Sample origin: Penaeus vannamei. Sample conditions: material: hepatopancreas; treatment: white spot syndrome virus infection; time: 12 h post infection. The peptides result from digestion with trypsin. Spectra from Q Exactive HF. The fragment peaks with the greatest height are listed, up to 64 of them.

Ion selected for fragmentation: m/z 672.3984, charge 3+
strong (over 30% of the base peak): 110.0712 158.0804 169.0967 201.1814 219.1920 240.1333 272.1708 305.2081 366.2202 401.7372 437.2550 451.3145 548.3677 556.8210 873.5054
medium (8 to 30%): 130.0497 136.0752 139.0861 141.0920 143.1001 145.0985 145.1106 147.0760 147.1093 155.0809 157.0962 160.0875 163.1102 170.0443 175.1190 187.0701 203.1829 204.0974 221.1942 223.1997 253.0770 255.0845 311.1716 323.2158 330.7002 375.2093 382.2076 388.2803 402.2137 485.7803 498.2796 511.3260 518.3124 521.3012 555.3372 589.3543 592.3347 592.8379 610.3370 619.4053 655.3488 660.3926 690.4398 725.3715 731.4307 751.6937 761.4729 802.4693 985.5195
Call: (itraq8)-AAAAAAAAPAAAAAAAPK(itraq8) (99%)
Modifications: an iTRAQ 8-plex tag on the N-terminus and an iTRAQ 8-plex tag on K18; Molecular formula: C75[13C]14H151N25[15N]2O25; Calculated mass: 2014.1785 Da; Precursor error: -2.5 ppm; Explained intensity: 31%; Bonds covered: 10 of 17; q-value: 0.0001; Measured neutral mass: 2014.173 Da; Termini: one end was not made by the enzyme; Stretches of unproven order: A1-A4, P9-A13
Fragment assignments:
548.3677	y2
873.5054	b8
240.1333	AAP internal
451.3145	y1
305.2081	tag ion
802.4693	b7
311.1716	AAAP internal
731.4307	b6
619.4053	y3
589.3543	b4
761.4729	y5
690.4398	y4
382.2076	PAAAA internal
660.3926	b5